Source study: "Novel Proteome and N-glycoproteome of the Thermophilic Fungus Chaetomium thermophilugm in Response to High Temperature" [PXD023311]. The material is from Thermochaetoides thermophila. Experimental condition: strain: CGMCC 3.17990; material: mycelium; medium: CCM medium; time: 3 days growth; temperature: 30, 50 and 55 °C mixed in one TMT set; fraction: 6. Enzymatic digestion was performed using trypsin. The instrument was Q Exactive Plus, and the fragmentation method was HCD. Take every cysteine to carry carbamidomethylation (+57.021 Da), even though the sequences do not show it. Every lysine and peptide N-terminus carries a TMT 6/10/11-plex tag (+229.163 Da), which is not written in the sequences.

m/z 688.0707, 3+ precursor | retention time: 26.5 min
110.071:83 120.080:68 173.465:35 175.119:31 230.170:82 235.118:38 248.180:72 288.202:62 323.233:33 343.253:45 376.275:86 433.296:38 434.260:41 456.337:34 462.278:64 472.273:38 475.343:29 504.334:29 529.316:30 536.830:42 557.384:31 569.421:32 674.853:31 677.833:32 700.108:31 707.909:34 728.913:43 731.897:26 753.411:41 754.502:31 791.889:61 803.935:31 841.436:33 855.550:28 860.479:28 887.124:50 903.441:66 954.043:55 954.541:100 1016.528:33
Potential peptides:
1) LITPEAVADYDKLR: 99%
Molecular formula: C88[13C]8H158N20[15N]2O27
Mass error: +1.3 ppm
Matched intensity: 27%
Cleavages seen: 7 of 13
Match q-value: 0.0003
Source protein: FAD-binding PCMH-type domain-containing protein (CTHT_0069040, G0SH80)
Precursor neutral mass: 2061.190 Da
Residues the ladder does not order: P4-D9, Y10-D11
Fragment annotation:
- 175.12: y1
- 288.20: y2
- 323.23: y3++
- 462.28: y5++
- 753.41: y11++
- 803.94: y12++
- 860.48: y13++
- 343.25: b1
- 456.34: b2
- 557.38: b3
- 230.17: tag ion